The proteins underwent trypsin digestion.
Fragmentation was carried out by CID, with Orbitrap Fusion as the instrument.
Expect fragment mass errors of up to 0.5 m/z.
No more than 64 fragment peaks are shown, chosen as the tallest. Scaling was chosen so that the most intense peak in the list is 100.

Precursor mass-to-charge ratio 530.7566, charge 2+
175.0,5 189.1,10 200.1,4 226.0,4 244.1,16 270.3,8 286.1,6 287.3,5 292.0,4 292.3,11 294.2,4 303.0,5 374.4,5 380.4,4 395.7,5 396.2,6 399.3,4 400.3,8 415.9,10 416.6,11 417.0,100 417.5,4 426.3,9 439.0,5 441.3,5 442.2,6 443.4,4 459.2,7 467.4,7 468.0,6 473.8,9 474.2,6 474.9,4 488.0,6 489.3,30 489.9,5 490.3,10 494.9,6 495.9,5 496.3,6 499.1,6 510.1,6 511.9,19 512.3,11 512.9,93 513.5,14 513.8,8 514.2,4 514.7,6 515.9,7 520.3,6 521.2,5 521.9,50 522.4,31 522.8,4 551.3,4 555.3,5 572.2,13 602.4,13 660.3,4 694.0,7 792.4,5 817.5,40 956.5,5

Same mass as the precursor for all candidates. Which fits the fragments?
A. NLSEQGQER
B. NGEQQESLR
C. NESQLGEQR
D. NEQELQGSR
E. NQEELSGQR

Answer C: NESQLGEQR.

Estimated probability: 0.99
Fragment annotation: y1 175.0 | y4 489.3 | y5 602.4 | y7 817.5 | y8++ 473.8 | b2 244.1 | b4 459.2 | b5 572.2 | y2-NH3 286.1 | y7-H2O++ 400.3 | b2-H2O 226.0 | b4-NH3 442.2 | b5-NH3 555.3 | parent-H2O++ 521.9